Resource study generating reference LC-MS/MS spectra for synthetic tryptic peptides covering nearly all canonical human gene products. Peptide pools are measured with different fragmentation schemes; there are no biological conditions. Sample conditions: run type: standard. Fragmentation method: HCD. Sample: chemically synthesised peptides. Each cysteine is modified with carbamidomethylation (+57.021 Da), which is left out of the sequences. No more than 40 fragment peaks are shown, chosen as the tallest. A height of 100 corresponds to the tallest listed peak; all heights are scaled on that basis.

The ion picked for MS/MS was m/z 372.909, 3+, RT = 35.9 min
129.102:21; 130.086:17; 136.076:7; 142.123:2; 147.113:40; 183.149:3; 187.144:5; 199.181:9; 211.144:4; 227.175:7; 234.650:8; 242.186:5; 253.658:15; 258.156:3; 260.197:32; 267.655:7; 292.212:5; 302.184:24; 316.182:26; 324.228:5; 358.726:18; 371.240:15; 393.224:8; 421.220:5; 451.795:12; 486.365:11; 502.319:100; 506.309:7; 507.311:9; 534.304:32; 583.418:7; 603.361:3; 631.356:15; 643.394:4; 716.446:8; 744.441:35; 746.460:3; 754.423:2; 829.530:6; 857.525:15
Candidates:
1. LTRYPLLLK (confident, 99%)
Formula: C54H93N13O12; Order not fixed by the main ion series: none
Fragment matches:
129.102:21 = y1-H2O; 130.086:17 = y1-NH3; 136.076:7 = Y immonium; 142.123:2 = ?; 147.113:40 = y1; 183.149:3 = internal PL-CO; 187.144:5 = y3++; 199.181:9 = internal LL-CO; 211.144:4 = internal PL; 227.175:7 = internal LL; 234.650:8 = ?; 242.186:5 = y2-H2O; 253.658:15 = ?; 258.156:3 = internal TR; 260.197:32 = y2; 267.655:7 = b4++; 292.212:5 = y5++; 302.184:24 = ?; 316.182:26 = b5++; 324.228:5 = internal PLL; 358.726:18 = ?; 371.240:15 = b3; 393.224:8 = ?; 421.220:5 = internal TRY; 451.795:12 = y7++; 486.365:11 = y4; 502.319:100 = y8++; 506.309:7 = a4; 507.311:9 = ?; 534.304:32 = b4; 583.418:7 = y5; 603.361:3 = a5; 631.356:15 = b5; 643.394:4 = ?; 716.446:8 = a6; 744.441:35 = b6; 746.460:3 = ?; 754.423:2 = ?; 829.530:6 = a7; 857.525:15 = b7